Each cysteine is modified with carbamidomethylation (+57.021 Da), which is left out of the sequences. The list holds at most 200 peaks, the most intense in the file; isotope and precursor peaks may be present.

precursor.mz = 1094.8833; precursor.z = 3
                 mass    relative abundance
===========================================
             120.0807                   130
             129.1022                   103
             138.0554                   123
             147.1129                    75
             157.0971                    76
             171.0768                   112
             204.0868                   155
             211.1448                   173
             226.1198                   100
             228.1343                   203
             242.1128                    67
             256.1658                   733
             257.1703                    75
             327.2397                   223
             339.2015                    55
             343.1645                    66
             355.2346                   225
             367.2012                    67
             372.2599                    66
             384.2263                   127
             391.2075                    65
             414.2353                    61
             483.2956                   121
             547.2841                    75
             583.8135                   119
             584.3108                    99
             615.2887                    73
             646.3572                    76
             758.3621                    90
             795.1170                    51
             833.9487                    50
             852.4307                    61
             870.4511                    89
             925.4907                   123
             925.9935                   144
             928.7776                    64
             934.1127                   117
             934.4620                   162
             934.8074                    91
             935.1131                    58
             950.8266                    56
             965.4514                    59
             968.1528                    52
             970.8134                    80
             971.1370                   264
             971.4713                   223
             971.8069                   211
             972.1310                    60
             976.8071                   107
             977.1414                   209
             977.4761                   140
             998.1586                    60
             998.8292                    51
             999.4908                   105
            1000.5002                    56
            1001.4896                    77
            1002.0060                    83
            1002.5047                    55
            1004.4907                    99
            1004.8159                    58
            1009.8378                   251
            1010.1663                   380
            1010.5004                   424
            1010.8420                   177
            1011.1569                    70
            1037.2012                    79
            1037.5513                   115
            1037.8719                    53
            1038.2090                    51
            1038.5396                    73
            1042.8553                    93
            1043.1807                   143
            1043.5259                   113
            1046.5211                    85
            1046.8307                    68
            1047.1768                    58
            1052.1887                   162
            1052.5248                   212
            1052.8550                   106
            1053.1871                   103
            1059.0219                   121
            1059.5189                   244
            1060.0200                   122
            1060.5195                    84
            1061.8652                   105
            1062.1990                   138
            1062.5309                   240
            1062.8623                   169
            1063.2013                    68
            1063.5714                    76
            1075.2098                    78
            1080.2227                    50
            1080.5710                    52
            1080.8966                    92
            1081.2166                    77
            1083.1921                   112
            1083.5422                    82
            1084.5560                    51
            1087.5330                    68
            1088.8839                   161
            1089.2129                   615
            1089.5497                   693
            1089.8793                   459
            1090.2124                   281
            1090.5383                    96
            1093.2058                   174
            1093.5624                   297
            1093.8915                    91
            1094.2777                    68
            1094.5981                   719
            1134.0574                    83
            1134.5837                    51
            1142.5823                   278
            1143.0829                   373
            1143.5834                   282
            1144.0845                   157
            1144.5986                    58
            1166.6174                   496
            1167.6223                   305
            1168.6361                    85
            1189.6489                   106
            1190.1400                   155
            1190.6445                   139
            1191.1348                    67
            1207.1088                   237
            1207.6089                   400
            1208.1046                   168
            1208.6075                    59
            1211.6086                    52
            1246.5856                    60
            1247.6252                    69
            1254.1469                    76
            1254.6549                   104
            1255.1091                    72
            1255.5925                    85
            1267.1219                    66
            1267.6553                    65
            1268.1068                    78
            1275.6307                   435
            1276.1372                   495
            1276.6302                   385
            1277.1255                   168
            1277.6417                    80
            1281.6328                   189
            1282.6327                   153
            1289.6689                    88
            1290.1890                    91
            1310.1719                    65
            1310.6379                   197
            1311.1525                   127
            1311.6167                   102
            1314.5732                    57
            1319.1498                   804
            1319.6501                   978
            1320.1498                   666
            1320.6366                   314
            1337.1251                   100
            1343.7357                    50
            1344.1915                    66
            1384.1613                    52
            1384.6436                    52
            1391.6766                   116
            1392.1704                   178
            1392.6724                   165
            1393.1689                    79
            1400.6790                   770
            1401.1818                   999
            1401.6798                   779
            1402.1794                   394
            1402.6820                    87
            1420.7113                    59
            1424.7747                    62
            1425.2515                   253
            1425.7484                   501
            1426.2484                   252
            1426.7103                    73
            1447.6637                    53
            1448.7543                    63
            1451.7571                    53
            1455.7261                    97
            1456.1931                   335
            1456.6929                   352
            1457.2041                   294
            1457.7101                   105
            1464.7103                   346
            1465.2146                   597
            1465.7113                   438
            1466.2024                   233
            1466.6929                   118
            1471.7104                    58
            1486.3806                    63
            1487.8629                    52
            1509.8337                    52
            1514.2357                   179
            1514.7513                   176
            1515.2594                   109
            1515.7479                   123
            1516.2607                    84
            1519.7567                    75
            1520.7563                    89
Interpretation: VGVVQYSHEGTFEAIRLDDERVNSLSSFK, probable
Theoretical neutral mass: 3281.6317 Da; Share of listed intensity explained: 63%; Cleavages seen: 13 of 28; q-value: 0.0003; Source protein: Collagen alpha-2(VI) chain (Col6a2, Q02788); Protein positions: 675-703; Taxon: Mus musculus
Matched peaks: [(120.0807, "F immonium"), (129.1022, "a_2"), (147.1129, "y_1"), (157.0971, "b_2"), (228.1343, "internal VQ"), (256.1658, "b_3"), (257.1703, "b_3 isotope"), (327.2397, "a_4"), (355.2346, "b_4"), (384.2263, "internal GVVQ"), (414.2353, "internal VNSL"), (483.2956, "b_5"), (583.8135, "y_10++"), (584.3108, "y_10++ isotope"), (646.3572, "b_6"), (852.4307, "b_8-H2O"), (870.4511, "b_8"), (925.4907, "y_16++"), (925.9935, "y_16++ isotope"), (999.4908, "b_9"), (1000.5002, "b_9 isotope"), (1009.8378, "y_26+++"), (1010.1663, "y_26+++ isotope"), (1010.5004, "y_26+++ 2nd isotope"), (1010.8420, "y_26+++ 3rd isotope"), (1042.8553, "y_27+++"), (1043.1807, "y_27+++ isotope"), (1059.0219, "b_19++"), (1059.5189, "b_19++ isotope"), (1060.0200, "b_19++ 2nd isotope"), (1060.5195, "b_19++ 3rd isotope"), (1061.8652, "y_28+++"), (1062.1990, "y_28+++ isotope"), (1062.5309, "y_28+++ 2nd isotope"), (1062.8623, "y_28+++ 3rd isotope"), (1088.8839, "parent-H2O+++"), (1089.2129, "parent-NH3+++"), (1089.5497, "parent-NH3+++ isotope"), (1089.8793, "parent-NH3+++ 2nd isotope"), (1090.2124, "parent-NH3+++ 3rd isotope"), (1134.0574, "y_20-NH3++"), (1142.5823, "y_20++"), (1143.0829, "y_20++ isotope"), (1143.5834, "y_20++ 2nd isotope"), (1144.0845, "y_20++ 3rd isotope"), (1166.6174, "y_10"), (1167.6223, "y_10 isotope"), (1207.1088, "y_21++"), (1207.6089, "y_21++ isotope"), (1208.1046, "y_21++ 2nd isotope"), (1208.6075, "y_21++ 3rd isotope"), (1267.1219, "y_22-NH3++"), (1275.6307, "y_22++"), (1276.1372, "y_22++ isotope"), (1276.6302, "y_22++ 2nd isotope"), (1277.1255, "y_22++ 3rd isotope"), (1281.6328, "y_11"), (1282.6327, "y_11 isotope"), (1310.6379, "y_23-NH3++"), (1319.1498, "y_23++"), (1319.6501, "y_23++ isotope"), (1320.1498, "y_23++ 2nd isotope"), (1391.6766, "y_24-H2O++"), (1392.1704, "y_24-H2O++ isotope"), (1392.6724, "y_24-H2O++ 2nd isotope"), (1393.1689, "y_24-H2O++ 3rd isotope"), (1400.6790, "y_24++"), (1401.1818, "y_24++ isotope"), (1401.6798, "y_24++ 2nd isotope"), (1402.1794, "y_24++ 3rd isotope"), (1456.1931, "y_25-NH3++"), (1456.6929, "y_25-NH3++ isotope"), (1457.2041, "y_25-NH3++ 2nd isotope"), (1457.7101, "y_25-NH3++ 3rd isotope"), (1464.7103, "y_25++"), (1465.2146, "y_25++ isotope"), (1465.7113, "y_25++ 2nd isotope"), (1466.2024, "y_25++ 3rd isotope"), (1514.2357, "y_26++")]

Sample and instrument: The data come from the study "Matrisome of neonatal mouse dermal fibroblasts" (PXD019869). The sample under study is from Mus musculus. Proteins were subjected to digestion with trypsin. The data come from LTQ Orbitrap Velos.